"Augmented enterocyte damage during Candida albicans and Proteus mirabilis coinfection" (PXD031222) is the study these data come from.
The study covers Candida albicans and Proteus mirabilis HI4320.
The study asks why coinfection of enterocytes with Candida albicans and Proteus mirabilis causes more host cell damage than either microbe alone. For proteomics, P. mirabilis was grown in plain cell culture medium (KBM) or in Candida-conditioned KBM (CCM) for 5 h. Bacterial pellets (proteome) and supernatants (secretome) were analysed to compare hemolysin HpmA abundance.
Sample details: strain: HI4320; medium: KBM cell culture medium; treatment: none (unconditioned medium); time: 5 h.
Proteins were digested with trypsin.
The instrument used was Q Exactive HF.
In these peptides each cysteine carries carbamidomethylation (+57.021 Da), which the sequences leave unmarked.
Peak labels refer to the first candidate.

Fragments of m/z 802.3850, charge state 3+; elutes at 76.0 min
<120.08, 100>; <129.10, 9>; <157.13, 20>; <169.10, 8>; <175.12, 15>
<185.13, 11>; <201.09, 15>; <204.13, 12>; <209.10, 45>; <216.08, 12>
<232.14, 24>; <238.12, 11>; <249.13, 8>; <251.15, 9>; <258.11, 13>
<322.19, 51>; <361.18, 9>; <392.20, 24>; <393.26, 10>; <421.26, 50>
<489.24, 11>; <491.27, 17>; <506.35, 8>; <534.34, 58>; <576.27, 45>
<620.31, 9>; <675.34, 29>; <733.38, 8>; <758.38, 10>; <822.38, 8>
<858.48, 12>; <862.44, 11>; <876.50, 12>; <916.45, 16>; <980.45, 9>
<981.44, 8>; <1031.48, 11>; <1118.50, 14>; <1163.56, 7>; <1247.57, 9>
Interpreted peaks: y1 = 175.12; y2 = 232.14; y3 = 361.18; y4 = 489.24; y5 = 576.27; y6 = 675.34; y7 = 822.38; y9 = 980.45; b2 = 209.10; b3 = 322.19; b4 = 421.26; b5 = 534.34; b9 = 876.50; y7-CH4SO = 758.38; y9-CH4SO = 916.45; y10-CH4SO = 1031.48; b9-H2O = 858.48; a4 = 393.26; internal PA = 169.10; internal AE = 201.09; internal HL = 251.15; internal QE = 258.11; imm F = 120.08
Putative peptide: AHLVLPASSFAESDGTM(ox)VSQEGR (confidence 99%)
Mods: oxidation on M17
Molecular formula: C101H161N29O37S
Calculated monoisotopic mass: 2404.1329 Da
Mass error: +0.1 ppm
Backbone bonds with an ion: 13 of 22
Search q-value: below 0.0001
Neutral mass: 2404.133 Da
Stretches of unproven order: A1-H2, P6-S9, F10-D14, G15-T16
Likely co-fragmented peptide: AIQETAEELEVGMGK, 2+, precursor 802.90. Ions: b2 = 185.13; y2 = 204.13; y4 = 392.20; y5 = 491.27; y6 = 620.31; y8 = 862.44; y11 = 1163.56